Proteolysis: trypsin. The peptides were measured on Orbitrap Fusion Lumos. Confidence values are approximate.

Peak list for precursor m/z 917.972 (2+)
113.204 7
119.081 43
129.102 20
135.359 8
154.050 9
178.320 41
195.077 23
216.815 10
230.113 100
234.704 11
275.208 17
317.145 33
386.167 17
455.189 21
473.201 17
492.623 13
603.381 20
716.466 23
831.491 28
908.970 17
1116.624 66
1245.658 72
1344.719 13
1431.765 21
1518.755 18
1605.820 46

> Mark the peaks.
m/z 275.208: y(2)
m/z 603.381: y(5)
m/z 716.466: y(6)
m/z 831.491: y(7)
m/z 1116.624: y(10)
m/z 1245.658: y(11)
m/z 1431.765: y(13)
m/z 1605.820: y(15)
m/z 230.113: b(2)
m/z 317.145: b(3)
m/z 129.102: y(1)-H2O
m/z 386.167: b(4)-H2O
m/z 473.201: b(5)-H2O
m/z 908.970: precursor-H2O 2+

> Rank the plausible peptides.
TQSSSVEGEVDLNTLKK
Reliability: 0.99

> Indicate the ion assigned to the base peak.
For m/z 230.113, the assignment is b(2): the first 2 residues (TQ), charge 1+.

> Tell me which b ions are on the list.
b2 and b3.

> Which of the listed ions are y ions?
y2, y5, y6, y7, y10, y11, y13 and y15.

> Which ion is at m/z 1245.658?
The identity of the m/z 1245.658 peak is y(11): the last 11 residues (EGEVDLNTLKK), charge 1+.